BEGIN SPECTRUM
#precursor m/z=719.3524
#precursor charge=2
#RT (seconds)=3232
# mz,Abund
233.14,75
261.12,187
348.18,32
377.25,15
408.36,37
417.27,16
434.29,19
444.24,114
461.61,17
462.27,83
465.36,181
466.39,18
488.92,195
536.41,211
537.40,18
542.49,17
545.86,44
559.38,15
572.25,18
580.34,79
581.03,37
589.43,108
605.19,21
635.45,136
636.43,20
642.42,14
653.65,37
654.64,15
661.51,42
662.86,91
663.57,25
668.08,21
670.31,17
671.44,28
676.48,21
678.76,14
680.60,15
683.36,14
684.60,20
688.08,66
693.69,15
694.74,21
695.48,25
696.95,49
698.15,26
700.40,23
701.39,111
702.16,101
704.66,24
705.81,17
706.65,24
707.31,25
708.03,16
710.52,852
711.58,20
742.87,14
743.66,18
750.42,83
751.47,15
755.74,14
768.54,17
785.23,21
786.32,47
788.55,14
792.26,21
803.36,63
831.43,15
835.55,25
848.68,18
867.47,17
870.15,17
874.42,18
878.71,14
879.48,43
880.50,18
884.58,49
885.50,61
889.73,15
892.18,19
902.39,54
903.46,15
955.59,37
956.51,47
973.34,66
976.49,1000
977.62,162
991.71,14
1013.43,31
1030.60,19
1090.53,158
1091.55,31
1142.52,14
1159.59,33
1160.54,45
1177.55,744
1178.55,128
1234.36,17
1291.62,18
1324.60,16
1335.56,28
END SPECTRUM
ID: IFSNPEDVAGFGGK (near certain)
Modifications: none
Chemical formula: C65H96N16O21
Mass error: -2.3 ppm
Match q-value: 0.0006
Observed mass: 1436.690 Da
Ions assigned:
233.14,a2
261.12,y3 or b2
348.18,b3
408.36,y4
444.24,b4-H2O
462.27,b4
465.36,y5
466.39,y5 13C
488.92,y10²⁺
536.41,y6
537.40,y6 13C
545.86,y11²⁺
589.43,y12²⁺
635.45,y7
636.43,y7 13C
662.86,y13²⁺
671.44,b6-NH3
710.52,precursor-H2O²⁺
750.42,y8
751.47,y8 13C
786.32,b7-NH3
803.36,b7
879.48,y9
880.50,y9 13C
885.50,b8-NH3
902.39,b8
903.46,b8 13C
955.59,b9-H2O
956.51,b9-NH3
973.34,b9
976.49,y10
977.62,y10 13C
1013.43,b10-NH3
1090.53,y11
1091.55,y11 13C
1177.55,y12
1178.55,y12 13C

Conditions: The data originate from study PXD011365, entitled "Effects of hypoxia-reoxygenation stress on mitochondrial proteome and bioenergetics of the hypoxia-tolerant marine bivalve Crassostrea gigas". The sample is from Magallana gigas. Peptides were generated by digestion with trypsin. Fragmentation type: CID. Fragment tolerance: 0.5 m/z.